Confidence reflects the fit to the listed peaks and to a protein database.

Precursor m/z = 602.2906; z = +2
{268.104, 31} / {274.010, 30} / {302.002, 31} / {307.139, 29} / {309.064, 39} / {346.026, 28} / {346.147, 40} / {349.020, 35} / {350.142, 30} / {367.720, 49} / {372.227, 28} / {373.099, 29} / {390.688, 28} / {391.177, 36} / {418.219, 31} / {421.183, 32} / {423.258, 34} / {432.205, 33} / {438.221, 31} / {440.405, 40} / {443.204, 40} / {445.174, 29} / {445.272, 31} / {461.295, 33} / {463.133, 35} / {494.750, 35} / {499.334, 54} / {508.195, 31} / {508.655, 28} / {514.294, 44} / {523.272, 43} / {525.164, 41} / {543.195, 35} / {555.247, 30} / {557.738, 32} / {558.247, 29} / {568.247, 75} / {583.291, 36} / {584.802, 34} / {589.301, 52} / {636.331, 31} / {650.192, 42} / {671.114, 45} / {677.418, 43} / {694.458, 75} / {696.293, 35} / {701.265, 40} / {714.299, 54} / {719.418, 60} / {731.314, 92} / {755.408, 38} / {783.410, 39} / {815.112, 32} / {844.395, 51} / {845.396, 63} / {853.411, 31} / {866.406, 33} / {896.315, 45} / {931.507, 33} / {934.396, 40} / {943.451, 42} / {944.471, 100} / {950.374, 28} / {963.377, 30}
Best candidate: YPVLYFNC[+57.0215]K, 0.99
Calculated mass: 1202.5794 Da
Error: -10.6 ppm
Explained intensity: 19%
Backbone bonds with an ion: 6 of 8
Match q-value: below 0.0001
Order not shown by the fragments: Y1-P2, C8-K9
Annotation:
{268.104, 31} (?) / {274.010, 30} (?) / {302.002, 31} (?) / {307.139, 29} (y2) / {309.064, 39} (?) / {346.026, 28} (?) / {346.147, 40} (?) / {349.020, 35} (?) / {350.142, 30} (?) / {367.720, 49} (?) / {372.227, 28} (?) / {373.099, 29} (?) / {390.688, 28} (?) / {391.177, 36} (?) / {418.219, 31} (?) / {421.183, 32} (y3) / {423.258, 34} (?) / {432.205, 33} (?) / {438.221, 31} (?) / {440.405, 40} (?) / {443.204, 40} (?) / {445.174, 29} (?) / {445.272, 31} (?) / {461.295, 33} (?) / {463.133, 35} (?) / {494.750, 35} (?) / {499.334, 54} (?) / {508.195, 31} (?) / {508.655, 28} (?) / {514.294, 44} (?) / {523.272, 43} (?) / {525.164, 41} (?) / {543.195, 35} (?) / {555.247, 30} (?) / {557.738, 32} (?) / {558.247, 29} (?) / {568.247, 75} (y4) / {583.291, 36} (?) / {584.802, 34} (?) / {589.301, 52} (?) / {636.331, 31} (b5) / {650.192, 42} (?) / {671.114, 45} (?) / {677.418, 43} (?) / {694.458, 75} (?) / {696.293, 35} (?) / {701.265, 40} (?) / {714.299, 54} (y5-NH3) / {719.418, 60} (?) / {731.314, 92} (y5) / {755.408, 38} (a6) / {783.410, 39} (b6) / {815.112, 32} (?) / {844.395, 51} (y6) / {845.396, 63} (?) / {853.411, 31} (?) / {866.406, 33} (?) / {896.315, 45} (?) / {931.507, 33} (?) / {934.396, 40} (?) / {943.451, 42} (y7) / {944.471, 100} (?) / {950.374, 28} (?) / {963.377, 30} (?)

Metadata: Experimental condition: organism: Macaca fascicularis; material: sperm. Proteins were subjected to digestion with trypsin. The instrument was timsTOF Pro.